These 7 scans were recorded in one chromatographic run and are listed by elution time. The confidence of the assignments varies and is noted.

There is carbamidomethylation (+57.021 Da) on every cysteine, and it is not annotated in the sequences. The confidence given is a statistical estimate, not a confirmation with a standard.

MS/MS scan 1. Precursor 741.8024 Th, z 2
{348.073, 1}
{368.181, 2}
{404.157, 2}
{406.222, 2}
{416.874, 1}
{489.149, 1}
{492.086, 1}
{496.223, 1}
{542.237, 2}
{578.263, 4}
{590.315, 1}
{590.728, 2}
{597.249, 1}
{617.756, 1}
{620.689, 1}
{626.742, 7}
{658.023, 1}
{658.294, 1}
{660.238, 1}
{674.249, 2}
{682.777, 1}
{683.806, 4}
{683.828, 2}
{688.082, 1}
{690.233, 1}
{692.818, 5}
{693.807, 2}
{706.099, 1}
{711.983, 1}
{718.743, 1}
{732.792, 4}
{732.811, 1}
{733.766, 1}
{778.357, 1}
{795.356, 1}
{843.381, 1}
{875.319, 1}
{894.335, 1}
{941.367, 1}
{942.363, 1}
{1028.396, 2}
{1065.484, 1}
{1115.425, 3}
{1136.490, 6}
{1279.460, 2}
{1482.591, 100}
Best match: VMHSSPSS[+79.9663]PSSDGK, 0.60; alternatively VMHSSPS[+79.9663]SPSSDGK, 0.15; alternatively VMHSSPSSPS[+79.9663]SDGK, 0.05; alternatively VMHSSPSSPSS[+79.9663]DGK, 0.05
Neutral mass: 1481.590 Da
Fragment assignments, assuming the first:
- 368.181: b(3)
- 542.237: b(5)
- 626.742: y(12)(2+)
- 692.818: p-98(2+)
- 732.792: p-18(2+)
- 795.356: b(8)-98
- 843.381: y(9)-98
- 875.319: b(8)-18
- 941.367: y(9)
- 1028.396: y(10)
- 1115.425: y(11)
- 1279.460: b(12)
- 1482.591: p

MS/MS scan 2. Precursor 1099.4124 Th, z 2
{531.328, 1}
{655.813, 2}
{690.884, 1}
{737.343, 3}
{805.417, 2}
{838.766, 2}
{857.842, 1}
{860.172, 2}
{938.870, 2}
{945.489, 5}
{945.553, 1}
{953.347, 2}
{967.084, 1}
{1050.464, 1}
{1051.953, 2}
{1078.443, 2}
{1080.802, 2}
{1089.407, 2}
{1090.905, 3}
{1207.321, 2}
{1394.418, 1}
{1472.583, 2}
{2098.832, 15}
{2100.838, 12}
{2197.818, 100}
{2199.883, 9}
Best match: DS[+79.9663]NELSDSAGEEDS[+79.9663]ADLKR, 0.20; alternatively DS[+79.9663]NELSDS[+79.9663]AGEEDSADLKR, 0.15; alternatively DSNELS[+79.9663]DSAGEEDS[+79.9663]ADLKR, 0.10; alternatively DSNELS[+79.9663]DS[+79.9663]AGEEDSADLKR, 0.10
Neutral mass: 2196.810 Da
Fragment assignments, assuming the first:
- 531.328: y(4)
- 1090.905: p-17(2+)
- 1472.583: y(13)
- 2197.818: p

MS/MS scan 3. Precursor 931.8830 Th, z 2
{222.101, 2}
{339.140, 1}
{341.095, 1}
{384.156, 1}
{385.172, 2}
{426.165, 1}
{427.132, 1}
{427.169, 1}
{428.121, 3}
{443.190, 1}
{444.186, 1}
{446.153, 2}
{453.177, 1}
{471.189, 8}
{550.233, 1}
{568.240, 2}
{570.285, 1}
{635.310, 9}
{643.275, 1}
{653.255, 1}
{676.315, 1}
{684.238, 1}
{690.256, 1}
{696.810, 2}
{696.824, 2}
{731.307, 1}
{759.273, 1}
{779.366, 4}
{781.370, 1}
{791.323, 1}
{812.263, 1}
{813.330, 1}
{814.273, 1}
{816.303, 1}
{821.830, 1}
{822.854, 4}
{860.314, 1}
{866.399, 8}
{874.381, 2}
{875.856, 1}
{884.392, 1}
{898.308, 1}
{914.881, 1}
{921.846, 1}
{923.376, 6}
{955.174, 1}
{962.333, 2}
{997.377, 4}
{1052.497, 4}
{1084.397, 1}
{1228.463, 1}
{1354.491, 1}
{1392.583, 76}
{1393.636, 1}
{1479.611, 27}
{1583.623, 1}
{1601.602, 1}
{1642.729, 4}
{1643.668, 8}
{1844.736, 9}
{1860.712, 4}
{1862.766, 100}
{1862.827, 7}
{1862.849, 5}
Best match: GYYSPY[+79.9663]SVSGSGSTAGSR, 0.99
Chemical formula: C76H112N21O32P
Theoretical neutral mass: 1861.7520 Da
Error: -0.3 ppm
Bond coverage: 10 of 17
Neutral mass: 1861.751 Da
Fragment assignments:
- 384.156: b(3)
- 428.121: SPY[+79.9663] internal
- 443.190: a(4)
- 453.177: b(4)-18
- 471.189: b(4)
- 550.233: b(5)-18
- 568.240: b(5)
- 635.310: y(7)
- 731.307: y(15)-18(2+)
- 779.366: y(9)
- 813.330: y(16)-17(2+)
- 821.830: y(16)(2+)
- 866.399: y(10)
- 898.308: b(7)
- 923.376: p-17(2+)
- 997.377: b(8)
- 1052.497: y(12)
- 1084.397: b(9)
- 1228.463: b(11)
- 1354.491: b(13)-18
- 1392.583: y(14)
- 1479.611: y(15)
- 1583.623: b(16)-18
- 1601.602: b(16)
- 1862.766: p

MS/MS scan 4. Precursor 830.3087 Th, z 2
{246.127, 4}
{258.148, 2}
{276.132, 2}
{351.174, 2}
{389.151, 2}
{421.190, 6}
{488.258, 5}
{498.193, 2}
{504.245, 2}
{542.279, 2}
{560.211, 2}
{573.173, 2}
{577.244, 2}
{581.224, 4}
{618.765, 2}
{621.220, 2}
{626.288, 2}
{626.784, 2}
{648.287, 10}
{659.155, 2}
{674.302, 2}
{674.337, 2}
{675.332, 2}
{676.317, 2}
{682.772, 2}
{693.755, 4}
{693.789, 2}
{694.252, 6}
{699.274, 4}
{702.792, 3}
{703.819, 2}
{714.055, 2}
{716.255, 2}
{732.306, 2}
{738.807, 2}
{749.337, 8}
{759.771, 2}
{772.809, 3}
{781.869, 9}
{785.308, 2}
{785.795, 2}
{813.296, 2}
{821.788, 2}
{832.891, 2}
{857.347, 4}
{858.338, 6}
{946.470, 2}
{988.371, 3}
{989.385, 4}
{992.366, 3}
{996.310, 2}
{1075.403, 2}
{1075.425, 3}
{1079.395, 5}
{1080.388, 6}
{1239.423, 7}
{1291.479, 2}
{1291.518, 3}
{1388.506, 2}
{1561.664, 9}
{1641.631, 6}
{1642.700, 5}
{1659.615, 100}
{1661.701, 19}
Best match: CLFCSY[+79.9663]TCGQQR, 0.95
Chemical formula: C64H99N20O24PS3
Theoretical neutral mass: 1658.6041 Da
Error: -0.7 ppm
Bond coverage: 7 of 11
Neutral mass: 1658.603 Da
Fragment assignments:
- 246.127: a(2)
- 421.190: b(3)
- 488.258: y(4)
- 581.224: b(4)
- 648.287: y(5)
- 693.755: y(10)(2+)
- 694.252: y(10)(2+)+i
- 732.306: y(6)-17
- 749.337: y(6)
- 821.788: p-17(2+)
- 992.366: y(7)
- 1079.395: y(8)
- 1239.423: y(9)
- 1659.615: p

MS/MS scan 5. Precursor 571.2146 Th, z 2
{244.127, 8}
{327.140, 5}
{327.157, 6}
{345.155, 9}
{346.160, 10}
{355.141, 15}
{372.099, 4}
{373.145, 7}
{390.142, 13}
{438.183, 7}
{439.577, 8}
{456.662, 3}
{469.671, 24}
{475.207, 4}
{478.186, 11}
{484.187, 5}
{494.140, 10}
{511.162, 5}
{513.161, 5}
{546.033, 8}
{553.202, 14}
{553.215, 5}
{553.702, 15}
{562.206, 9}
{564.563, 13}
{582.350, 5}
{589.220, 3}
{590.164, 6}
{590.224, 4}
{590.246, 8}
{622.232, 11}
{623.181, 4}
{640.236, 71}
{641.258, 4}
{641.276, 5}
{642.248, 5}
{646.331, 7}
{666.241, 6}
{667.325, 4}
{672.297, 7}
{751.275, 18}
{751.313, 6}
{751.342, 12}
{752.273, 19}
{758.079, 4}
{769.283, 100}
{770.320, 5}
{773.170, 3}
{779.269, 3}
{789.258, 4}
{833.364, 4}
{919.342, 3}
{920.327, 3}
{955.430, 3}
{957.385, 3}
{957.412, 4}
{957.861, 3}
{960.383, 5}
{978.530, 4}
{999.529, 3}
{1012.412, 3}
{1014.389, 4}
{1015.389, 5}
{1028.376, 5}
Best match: [+42.0106]-SGWESYY[+79.9663]K, 0.95
Chemical formula: C50H65N10O19P
Theoretical neutral mass: 1140.4165 Da
Error: -1.6 ppm
Bond coverage: 5 of 7
Neutral mass: 1140.415 Da
Fragment assignments:
- 345.155: a(3)
- 355.141: b(3)-18
- 373.145: b(3)
- 390.142: y(2)
- 469.671: y(6)-17(2+)
- 478.186: y(6)(2+)
- 484.187: b(4)-18
- 553.202: y(3)
- 562.206: p-18(2+)
- 589.220: b(5)
- 622.232: y(4)-18
- 640.236: y(4)
- 751.275: y(5)-18
- 769.283: y(5)

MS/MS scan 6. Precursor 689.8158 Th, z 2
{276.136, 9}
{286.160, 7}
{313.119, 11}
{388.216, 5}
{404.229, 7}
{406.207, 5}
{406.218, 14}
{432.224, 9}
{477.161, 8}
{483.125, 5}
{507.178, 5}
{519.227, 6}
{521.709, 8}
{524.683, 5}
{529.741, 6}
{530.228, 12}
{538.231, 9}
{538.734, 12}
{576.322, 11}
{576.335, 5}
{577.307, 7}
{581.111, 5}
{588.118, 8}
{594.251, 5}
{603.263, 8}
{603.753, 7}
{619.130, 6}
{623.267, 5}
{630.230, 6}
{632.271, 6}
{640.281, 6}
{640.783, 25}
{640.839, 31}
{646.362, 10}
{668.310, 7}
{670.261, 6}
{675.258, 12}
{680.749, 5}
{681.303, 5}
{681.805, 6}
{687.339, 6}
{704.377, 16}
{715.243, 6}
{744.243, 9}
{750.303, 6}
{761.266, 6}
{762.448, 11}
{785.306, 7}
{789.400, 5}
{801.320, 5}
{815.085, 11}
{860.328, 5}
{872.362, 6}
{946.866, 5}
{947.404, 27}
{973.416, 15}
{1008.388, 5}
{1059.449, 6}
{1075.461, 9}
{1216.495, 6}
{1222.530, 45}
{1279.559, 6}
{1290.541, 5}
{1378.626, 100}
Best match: VGFQY[+79.9663]QGIMQK, 0.99
Chemical formula: C59H92N15O19PS
Theoretical neutral mass: 1377.6152 Da
Error: +1.3 ppm
Bond coverage: 8 of 10
Neutral mass: 1377.617 Da
Fragment assignments:
- 286.160: b(3)-18
- 404.229: a(4)
- 406.207: y(3)
- 432.224: b(4)
- 538.231: y(8)(2+)
- 576.322: y(5)
- 603.263: y(9)-17(2+)
- 640.281: y(10)(2+)
- 640.839: p-98(2+)
- 675.258: b(5)
- 681.303: p-17(2+)
- 681.805: p-17(2+)+i
- 687.339: y(6)-17
- 704.377: y(6)
- 785.306: b(6)-18
- 860.328: b(7)
- 947.404: y(7)
- 973.416: b(8)
- 1075.461: y(8)
- 1222.530: y(9)
- 1279.559: y(10)
- 1378.626: p

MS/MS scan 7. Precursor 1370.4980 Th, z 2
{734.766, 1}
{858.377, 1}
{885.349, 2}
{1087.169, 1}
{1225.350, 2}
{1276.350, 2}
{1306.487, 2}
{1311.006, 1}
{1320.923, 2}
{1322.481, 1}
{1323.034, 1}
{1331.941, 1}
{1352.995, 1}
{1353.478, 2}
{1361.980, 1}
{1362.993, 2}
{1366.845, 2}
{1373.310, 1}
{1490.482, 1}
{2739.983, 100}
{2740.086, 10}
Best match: GAYGGGYGGYDDY[+79.9663]GGYNDGYGFGSDR, 0.30; alternatively GAYGGGY[+79.9663]GGYDDYGGYNDGYGFGSDR, 0.10; alternatively GAYGGGYGGY[+79.9663]DDYGGYNDGYGFGSDR, 0.05; alternatively GAYGGGYGGYDDYGGY[+79.9663]NDGYGFGSDR, 0.05
Neutral mass: 2738.981 Da
Fragment assignments, assuming the first:
- 858.377: y(8)
- 885.349: b(10)-18
- 1306.487: y(24)(2+)
- 1361.980: p-17(2+)
- 1490.482: b(15)
- 2739.983: p

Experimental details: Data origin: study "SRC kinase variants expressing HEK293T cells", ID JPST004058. The material is from Homo sapiens. Recorded for this sample: strain: HEK293T; material: cell lysate; extract: TiO2 phosphopeptide enrichment. Digestion enzyme: trypsin.